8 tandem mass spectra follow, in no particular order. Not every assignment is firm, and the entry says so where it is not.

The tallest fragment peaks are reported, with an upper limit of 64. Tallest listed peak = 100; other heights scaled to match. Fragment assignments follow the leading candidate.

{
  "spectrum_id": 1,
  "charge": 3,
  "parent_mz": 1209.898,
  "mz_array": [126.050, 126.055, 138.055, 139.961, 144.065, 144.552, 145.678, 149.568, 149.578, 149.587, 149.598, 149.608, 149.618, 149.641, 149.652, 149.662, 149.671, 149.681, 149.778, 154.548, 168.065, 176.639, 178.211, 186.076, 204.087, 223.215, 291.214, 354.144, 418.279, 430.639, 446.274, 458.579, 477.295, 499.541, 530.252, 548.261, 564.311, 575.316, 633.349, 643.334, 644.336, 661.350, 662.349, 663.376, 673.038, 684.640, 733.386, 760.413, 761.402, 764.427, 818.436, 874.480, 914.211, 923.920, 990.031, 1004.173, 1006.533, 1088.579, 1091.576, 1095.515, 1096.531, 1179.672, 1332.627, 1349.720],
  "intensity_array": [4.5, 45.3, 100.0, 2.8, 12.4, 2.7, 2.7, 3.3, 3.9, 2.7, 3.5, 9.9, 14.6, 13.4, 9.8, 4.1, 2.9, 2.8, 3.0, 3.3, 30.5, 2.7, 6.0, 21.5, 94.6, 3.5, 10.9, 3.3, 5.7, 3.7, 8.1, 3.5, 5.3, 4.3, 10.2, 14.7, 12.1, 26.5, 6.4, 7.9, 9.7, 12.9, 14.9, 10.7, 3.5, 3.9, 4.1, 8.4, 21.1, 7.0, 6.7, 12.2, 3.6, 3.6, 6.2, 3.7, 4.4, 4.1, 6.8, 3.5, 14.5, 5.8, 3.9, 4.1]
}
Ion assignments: 138.055 = oxonium HexNAc fragment, 204.087 = oxonium HexNAc, 168.065 = oxonium HexNAc-2H2O, 575.316 = b_4, 186.076 = oxonium HexNAc-H2O, 761.402 = b_5, 144.065 = oxonium HexNAc fragment, 874.480 = b_6, 564.311 = y_4, 291.214 = y_1, 663.376 = y_5, 446.274 = b_3, 764.427 = y_6, 1091.576 = Y1^2+, 990.031 = Y0^2+, 418.279 = a_3, 1006.533 = y_8, 1088.579 = y_9-NH3
Proposed peptide: [iTRAQ4plex]-TSIEWIVNQTVGSEK[iTRAQ4plex], glycosylated (about 1648 Da of glycan, composition uncertain), taking the precursor as the M+1 isotope peak
Confidence: good
Precursor neutral mass: 3626.672 Da

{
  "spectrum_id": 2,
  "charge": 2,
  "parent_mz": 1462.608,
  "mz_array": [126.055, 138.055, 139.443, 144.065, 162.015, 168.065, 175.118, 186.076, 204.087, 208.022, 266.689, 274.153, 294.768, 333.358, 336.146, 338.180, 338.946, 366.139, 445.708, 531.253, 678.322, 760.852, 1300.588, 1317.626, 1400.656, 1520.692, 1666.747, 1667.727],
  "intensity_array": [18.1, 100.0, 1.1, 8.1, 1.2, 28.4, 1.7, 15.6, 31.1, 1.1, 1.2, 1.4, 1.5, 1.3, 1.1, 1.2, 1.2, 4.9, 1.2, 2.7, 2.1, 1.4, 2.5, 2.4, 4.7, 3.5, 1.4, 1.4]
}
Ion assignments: 138.055 = oxonium HexNAc fragment, 204.087 = oxonium HexNAc, 168.065 = oxonium HexNAc-2H2O, 186.076 = oxonium HexNAc-H2O, 144.065 = oxonium HexNAc fragment, 366.139 = oxonium HexHexNAc, 1520.692 = Y1, 531.253 = b_3, 1317.626 = Y0, 678.322 = b_4, 175.118 = y_1, 760.852 = Y1^2+, 274.153 = b_1, 1666.747 = Y1+Fuc, 338.180 = y_2
Proposed peptide: [iTRAQ4plex]-EEQFN[Glycan:HexNAc4Hex4Fuc1]STYR
Confidence: good
Explained intensity: 85%; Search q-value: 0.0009; Precursor neutral mass: 2923.201 Da; Order not fixed by the main ion series: E2-Q3, N5-T7

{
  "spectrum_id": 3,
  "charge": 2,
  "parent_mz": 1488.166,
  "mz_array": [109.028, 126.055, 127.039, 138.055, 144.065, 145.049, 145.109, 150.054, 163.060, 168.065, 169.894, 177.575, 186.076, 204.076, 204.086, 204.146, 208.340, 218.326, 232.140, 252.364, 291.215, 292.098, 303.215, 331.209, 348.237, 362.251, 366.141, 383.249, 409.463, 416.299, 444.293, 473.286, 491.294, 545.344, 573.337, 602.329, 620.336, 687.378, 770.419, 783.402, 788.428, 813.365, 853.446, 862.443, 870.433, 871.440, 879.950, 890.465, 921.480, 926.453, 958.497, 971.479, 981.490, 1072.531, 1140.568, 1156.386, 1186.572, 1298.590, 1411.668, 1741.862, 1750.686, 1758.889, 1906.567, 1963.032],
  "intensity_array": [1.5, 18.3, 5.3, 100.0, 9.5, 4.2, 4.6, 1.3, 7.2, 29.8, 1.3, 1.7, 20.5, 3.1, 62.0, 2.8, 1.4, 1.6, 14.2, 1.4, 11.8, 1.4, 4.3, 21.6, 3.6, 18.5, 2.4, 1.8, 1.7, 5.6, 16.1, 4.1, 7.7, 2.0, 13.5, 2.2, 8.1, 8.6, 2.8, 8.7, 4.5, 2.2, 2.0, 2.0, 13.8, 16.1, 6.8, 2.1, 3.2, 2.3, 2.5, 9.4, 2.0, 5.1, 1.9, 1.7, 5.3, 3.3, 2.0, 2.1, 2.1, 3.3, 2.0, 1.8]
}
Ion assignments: 138.055 = oxonium HexNAc fragment, 204.086 = oxonium HexNAc, 168.065 = oxonium HexNAc-2H2O, 331.209 = b_2, 186.076 = oxonium HexNAc-H2O, 362.251 = y_2, 444.293 = b_3, 232.140 = b_1, 870.433 = y_6, 573.337 = b_4, 291.215 = y_1, 144.065 = oxonium HexNAc fragment, 971.479 = y_7, 783.402 = y_5, 687.378 = b_5, 620.336 = y_4, 491.294 = y_3, 879.950 = Y0^2+, 416.299 = a_3, 1186.572 = y_9, 1072.531 = y_8, 145.109 = whole tag, 788.428 = b_6, 303.215 = a_2, 473.286 = y_3-H2O, 1758.889 = Y0, 1298.590 = y_10-NH3, 770.419 = b_6-H2O, 204.146 = a_1, 958.497 = b_8-H2O, 366.141 = oxonium HexHexNAc, 602.329 = y_4-H2O, 981.490 = Y1^2+, 545.344 = a_4, 1411.668 = y_11-NH3
Proposed peptide: [iTRAQ4plex]-SVLEN[Glycan:HexNAc2Hex5]TTSYEEAK[iTRAQ4plex]
Confidence: good
Explained intensity: 82%; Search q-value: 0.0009; From protein: Acid ceramidase (Asah1, Q9WV54); Residues: 254-266; Taxon: Mus musculus; Precursor neutral mass: 2974.317 Da; Order not fixed by the main ion series: none

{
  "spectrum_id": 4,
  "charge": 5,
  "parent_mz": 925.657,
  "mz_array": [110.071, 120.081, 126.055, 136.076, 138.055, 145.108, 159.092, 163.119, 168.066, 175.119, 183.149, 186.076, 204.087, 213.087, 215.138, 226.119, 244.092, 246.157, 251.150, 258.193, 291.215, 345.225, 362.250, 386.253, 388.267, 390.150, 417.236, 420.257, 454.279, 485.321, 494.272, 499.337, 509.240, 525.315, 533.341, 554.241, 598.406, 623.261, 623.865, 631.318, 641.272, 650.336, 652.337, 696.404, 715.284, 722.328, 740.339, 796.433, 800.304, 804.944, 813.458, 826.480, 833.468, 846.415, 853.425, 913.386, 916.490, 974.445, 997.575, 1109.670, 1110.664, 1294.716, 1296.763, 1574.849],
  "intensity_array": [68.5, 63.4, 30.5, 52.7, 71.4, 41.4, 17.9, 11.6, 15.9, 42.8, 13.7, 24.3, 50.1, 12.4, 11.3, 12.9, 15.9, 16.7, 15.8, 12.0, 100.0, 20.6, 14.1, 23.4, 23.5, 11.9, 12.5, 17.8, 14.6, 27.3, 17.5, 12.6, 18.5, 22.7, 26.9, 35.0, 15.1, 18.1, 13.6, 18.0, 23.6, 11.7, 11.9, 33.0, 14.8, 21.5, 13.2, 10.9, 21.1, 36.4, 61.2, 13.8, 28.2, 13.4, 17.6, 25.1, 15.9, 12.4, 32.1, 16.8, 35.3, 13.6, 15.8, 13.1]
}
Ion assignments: no ion series assigned
Proposed peptide: none found
Precursor neutral mass: 4623.249 Da

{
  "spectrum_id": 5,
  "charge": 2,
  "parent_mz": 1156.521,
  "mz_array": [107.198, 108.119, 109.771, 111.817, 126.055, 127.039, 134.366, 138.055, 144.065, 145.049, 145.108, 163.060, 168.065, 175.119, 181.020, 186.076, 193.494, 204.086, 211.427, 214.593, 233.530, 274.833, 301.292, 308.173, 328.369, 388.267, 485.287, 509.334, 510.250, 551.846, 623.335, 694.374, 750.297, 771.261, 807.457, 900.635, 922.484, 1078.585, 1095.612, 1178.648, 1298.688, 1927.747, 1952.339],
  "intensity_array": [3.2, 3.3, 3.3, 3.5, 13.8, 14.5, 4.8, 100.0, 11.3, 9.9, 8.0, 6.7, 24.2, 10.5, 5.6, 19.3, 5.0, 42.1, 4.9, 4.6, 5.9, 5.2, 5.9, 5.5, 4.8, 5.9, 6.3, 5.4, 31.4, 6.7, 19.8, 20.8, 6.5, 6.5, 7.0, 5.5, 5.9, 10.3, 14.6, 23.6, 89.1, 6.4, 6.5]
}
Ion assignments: 138.055 = oxonium HexNAc fragment, 1298.688 = Y1, 204.086 = oxonium HexNAc, 510.250 = b_3, 168.065 = oxonium HexNAc-2H2O, 694.374 = b_5, 623.335 = b_4, 186.076 = oxonium HexNAc-H2O, 1095.612 = Y0, 144.065 = oxonium HexNAc fragment, 175.119 = y_1, 145.108 = whole tag, 807.457 = b_6, 308.173 = b_1
Proposed peptide: [iTRAQ4plex]-YMALALN[Glycan:HexNAc2Hex5]R
Confidence: good
Explained intensity: 67%; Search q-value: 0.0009; From protein: Alpha-galactosidase A (Gla, P51569); Residues: 186-193; Taxon: Mus musculus; Precursor neutral mass: 2311.027 Da; Order not fixed by the main ion series: M2-A3

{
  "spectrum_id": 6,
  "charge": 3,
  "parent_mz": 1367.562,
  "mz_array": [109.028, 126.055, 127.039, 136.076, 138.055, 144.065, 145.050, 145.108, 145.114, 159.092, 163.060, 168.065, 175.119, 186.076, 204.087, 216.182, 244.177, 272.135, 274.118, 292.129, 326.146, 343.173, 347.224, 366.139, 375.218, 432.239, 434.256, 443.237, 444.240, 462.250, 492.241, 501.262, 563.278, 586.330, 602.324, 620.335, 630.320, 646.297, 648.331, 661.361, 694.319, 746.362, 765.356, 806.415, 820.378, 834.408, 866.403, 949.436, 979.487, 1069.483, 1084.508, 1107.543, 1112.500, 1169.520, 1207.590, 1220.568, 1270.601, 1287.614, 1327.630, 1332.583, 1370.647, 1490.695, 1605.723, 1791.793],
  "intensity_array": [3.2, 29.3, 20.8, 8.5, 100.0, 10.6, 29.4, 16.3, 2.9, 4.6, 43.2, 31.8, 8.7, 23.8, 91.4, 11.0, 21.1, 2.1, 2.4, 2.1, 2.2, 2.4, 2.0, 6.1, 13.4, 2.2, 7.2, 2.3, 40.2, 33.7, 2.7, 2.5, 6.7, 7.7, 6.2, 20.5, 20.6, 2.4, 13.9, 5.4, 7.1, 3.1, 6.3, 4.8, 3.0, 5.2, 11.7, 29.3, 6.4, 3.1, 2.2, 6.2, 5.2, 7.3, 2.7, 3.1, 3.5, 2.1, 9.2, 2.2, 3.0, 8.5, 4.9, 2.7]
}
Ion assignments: no ion series assigned
Proposed peptide: no peptide assigned
Precursor neutral mass: 4099.664 Da

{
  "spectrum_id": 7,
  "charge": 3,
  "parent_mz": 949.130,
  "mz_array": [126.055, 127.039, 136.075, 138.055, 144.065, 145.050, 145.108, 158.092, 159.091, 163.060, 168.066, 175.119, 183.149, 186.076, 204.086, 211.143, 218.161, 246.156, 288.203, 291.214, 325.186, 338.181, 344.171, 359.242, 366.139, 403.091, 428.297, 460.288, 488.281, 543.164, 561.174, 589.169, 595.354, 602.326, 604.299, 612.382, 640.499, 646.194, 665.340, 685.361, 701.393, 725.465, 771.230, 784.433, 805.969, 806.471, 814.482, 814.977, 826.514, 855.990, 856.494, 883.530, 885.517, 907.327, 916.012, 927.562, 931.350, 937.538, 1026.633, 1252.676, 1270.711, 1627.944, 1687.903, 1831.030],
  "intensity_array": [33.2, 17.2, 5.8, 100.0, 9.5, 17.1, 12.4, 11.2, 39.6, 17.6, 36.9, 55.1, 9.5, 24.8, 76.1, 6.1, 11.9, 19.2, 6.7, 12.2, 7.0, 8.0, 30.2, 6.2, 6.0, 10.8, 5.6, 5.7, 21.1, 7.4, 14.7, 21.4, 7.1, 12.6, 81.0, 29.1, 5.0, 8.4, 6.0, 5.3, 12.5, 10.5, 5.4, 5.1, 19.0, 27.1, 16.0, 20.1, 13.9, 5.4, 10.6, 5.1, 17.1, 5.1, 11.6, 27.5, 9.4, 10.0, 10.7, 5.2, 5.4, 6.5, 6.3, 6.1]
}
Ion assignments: 138.055 = oxonium HexNAc fragment, 204.086 = oxonium HexNAc, 175.119 = y_1, 168.066 = oxonium HexNAc-2H2O, 612.382 = y_5, 927.562 = y_8, 186.076 = oxonium HexNAc-H2O, 488.281 = b_3, 814.977 = Y0^2+ isotope, 246.156 = b_1, 814.482 = Y0^2+, 826.514 = y_7, 602.326 = b_4, 701.393 = b_5, 145.108 = whole tag, 218.161 = a_1, 916.012 = Y1^2+, 158.092 = y_1-NH3, 1026.633 = y_9, 725.465 = y_6, 144.065 = oxonium HexNAc fragment, 183.149 = LP-CO internal, 595.354 = y_5-NH3, 325.186 = LPN internal, 288.203 = y_2, 1627.944 = Y0, 359.242 = b_2, 211.143 = LP internal, 1831.030 = Y1, 366.139 = oxonium HexHexNAc, 460.288 = a_3, 784.433 = b_6-H2O
Proposed peptide: [iTRAQ4plex]-TLEN[Glycan:HexNAc2Hex5]VTTLPNILR at M+1
Confidence: good
Explained intensity: 56%; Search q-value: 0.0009; From protein: Phospholipase B1, membrane-associated (Plb1, Q3TTY0); Residues: 784-796; Taxon: Mus musculus; Precursor neutral mass: 2844.368 Da (M+1 peak); Order not fixed by the main ion series: P9-I11

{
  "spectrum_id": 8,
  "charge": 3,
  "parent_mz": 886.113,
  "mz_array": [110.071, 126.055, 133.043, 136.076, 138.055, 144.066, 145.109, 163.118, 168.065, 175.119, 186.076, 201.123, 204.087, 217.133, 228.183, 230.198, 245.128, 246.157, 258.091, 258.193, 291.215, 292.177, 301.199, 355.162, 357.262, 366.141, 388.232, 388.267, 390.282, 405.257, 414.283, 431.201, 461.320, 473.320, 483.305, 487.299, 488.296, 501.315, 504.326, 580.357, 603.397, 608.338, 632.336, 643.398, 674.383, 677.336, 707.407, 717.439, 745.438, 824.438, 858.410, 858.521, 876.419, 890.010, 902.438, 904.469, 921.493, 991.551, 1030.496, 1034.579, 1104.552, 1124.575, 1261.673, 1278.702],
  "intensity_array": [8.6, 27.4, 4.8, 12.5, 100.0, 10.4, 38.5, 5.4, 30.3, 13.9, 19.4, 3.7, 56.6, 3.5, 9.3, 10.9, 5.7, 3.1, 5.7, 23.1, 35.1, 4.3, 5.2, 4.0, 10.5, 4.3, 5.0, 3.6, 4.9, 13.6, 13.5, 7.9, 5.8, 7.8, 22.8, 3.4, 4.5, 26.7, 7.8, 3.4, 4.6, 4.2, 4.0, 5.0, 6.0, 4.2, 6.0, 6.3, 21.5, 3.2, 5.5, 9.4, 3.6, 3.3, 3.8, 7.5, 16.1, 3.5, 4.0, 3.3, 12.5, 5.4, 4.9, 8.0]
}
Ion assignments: 138.055 = oxonium HexNAc fragment, 204.087 = oxonium HexNAc, 145.109 = whole tag, 291.215 = y_1, 168.065 = oxonium HexNAc-2H2O, 501.315 = b_4, 258.193 = b_1, 483.305 = b_4-H2O, 745.438 = b_6, 186.076 = oxonium HexNAc-H2O, 921.493 = y_7, 405.257 = y_2, 414.283 = b_3, 230.198 = a_1, 357.262 = b_2, 144.066 = oxonium HexNAc fragment, 858.521 = b_7, 1278.702 = y_10, 473.320 = a_4, 504.326 = y_3, 904.469 = y_7-NH3, 717.439 = a_6, 245.128 = PF internal, 388.232 = y_2-NH3, 1261.673 = y_10-NH3, 133.043 = imm(C(cam)), 603.397 = y_4, 366.141 = oxonium HexHexNAc, 201.123 = TV internal, 991.551 = Y1^2+, 217.133 = PF-CO internal, 487.299 = y_3-NH3, 580.357 = b_5-H2O, 1034.579 = y_8, 890.010 = Y0^2+
Proposed peptide: [iTRAQ4plex]-LVGSPFIGC[Carbamidomethyl]TVVNK[iTRAQ4plex] plus an N-glycan near 876 Da; its composition is open, taking the precursor as the M+1 isotope peak
Confidence: good
Precursor neutral mass: 2655.317 Da

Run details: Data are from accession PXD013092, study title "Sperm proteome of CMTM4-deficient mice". The sample was prepared from Mus musculus. Experimental condition: material: sperm; itraq mix: Cmtm4 knockout and wild type. Cleavage enzyme: trypsin. Mass spectrometer: Q Exactive.